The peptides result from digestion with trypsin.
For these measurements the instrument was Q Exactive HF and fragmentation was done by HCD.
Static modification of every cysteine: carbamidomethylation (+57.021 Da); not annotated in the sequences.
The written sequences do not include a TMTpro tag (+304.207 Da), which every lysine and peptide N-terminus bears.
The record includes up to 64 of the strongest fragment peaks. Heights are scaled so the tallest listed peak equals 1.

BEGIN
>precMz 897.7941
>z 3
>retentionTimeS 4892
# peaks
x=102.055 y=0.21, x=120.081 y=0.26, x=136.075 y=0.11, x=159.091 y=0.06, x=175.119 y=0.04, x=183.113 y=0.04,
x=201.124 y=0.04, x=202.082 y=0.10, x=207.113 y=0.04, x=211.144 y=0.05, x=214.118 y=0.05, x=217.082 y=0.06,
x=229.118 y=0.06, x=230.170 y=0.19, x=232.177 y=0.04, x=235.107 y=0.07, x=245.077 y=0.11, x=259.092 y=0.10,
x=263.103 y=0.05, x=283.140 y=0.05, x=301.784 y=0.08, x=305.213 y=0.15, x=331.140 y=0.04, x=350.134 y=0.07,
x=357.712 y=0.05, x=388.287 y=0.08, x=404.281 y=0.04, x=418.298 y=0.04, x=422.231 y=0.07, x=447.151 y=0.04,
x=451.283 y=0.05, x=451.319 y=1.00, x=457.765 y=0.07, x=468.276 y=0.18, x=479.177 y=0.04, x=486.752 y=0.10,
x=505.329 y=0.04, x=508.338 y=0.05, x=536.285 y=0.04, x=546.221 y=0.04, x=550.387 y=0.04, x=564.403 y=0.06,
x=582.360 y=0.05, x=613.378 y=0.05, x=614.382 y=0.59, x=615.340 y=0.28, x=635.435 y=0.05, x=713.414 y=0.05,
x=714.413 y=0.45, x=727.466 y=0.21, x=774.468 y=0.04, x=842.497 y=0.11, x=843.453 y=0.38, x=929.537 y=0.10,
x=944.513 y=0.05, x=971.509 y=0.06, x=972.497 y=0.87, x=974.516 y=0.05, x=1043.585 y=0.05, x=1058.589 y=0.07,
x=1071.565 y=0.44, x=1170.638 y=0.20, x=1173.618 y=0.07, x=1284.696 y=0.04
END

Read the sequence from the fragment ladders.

Precursor neutral mass is 2690.360 Da (m/z 897.7941, charge state 3+).

y series, reading in from the C-terminus, initial value water plus a proton (19.018):
y1 451.319: +432.301 = K(+304.21)
y2 614.382: +163.063 = Y
y3 727.466: +113.084 = L/I
y4 842.497: +115.031 = D
y5 929.537: +87.040 = S
MH+ - last y ion: 1761.83 = a gap of unknown composition

b series | from N-terminus | start H+ (1.007):
b1 468.276: +467.269 = Y with the terminal +304.21
b2 615.340: +147.064 = F
b3 714.413: +99.073 = V
b4 843.453: +129.040 = E
b5 972.497: +129.044 = E
b6 1071.565: +99.068 = V
b7 1170.638: +99.073 = V
b8 1284.696: +114.058 = N

Across the two ladders, b 1284.696 to the complement of y 929.537: 478.14 = a gap of unknown composition

These singly charged ions give only part of the sequence: YFVEEVVN[478.14 Da]SDLYK. Each L may be isoleucine.

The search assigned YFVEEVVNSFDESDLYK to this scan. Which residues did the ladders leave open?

478.14 Da is SFDE, whose residues add up to 478.170.
The peptide's calculated mass is 2690.361 Da.

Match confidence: very high
Explained peaks:
451.32 y1
614.38 y2
727.47 y3
842.50 y4
929.54 y5
468.28 b1
615.34 b2
714.41 b3
843.45 b4
972.50 b5
1071.57 b6
1170.64 b7
1284.70 b8
201.12 int. VE-CO
202.08 int. NS
207.11 int. SF-CO
214.12 int. VN
217.08 int. ES
229.12 int. VE
235.11 int. SF
245.08 int. DE
259.09 int. EE
263.10 int. FD
350.13 int. SFD
479.18 int. SFDE
102.06 E immonium
120.08 F immonium
136.08 Y immonium
305.21 intact tag